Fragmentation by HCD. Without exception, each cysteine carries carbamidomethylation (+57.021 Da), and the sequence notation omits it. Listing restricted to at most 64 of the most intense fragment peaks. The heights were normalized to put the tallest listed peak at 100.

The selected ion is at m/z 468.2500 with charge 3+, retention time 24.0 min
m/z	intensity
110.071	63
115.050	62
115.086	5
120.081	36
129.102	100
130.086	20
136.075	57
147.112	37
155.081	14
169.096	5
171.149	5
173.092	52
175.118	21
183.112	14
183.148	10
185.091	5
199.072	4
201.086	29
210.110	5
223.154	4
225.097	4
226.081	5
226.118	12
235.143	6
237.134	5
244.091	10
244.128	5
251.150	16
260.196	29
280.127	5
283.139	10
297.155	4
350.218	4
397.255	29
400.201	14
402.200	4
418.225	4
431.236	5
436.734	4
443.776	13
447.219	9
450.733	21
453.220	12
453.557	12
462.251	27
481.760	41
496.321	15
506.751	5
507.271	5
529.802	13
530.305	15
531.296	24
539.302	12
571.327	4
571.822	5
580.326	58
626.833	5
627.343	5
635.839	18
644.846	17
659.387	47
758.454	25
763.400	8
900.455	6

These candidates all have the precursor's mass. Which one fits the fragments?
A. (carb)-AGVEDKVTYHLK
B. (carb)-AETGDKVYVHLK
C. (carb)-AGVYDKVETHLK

Answer B: (carb)-AETGDKVYVHLK.

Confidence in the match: 99%
Ion assignments: Imm-H = 110.071 | b1 = 115.050 | y1-18 = 129.102 | y1-17 = 130.086 | Imm-Y = 136.075 | y1 = 147.112 | int. HL-28 = 223.154 | b2-18 = 226.081 | int. VH = 237.134 | b2 = 244.091 | int. DK = 244.128 | int. HL = 251.150 | y2 = 260.196 | int. VHL = 350.218 | y3 = 397.255 | int. TGDK = 402.200 | y7(2+) = 443.776 | y4 = 496.321 | y9(2+) = 529.802 | y9(2+) iso1 = 530.305 | y10(2+) = 580.326 | y11-18(2+) = 635.839 | y11(2+) = 644.846 | y5 = 659.387 | y6 = 758.454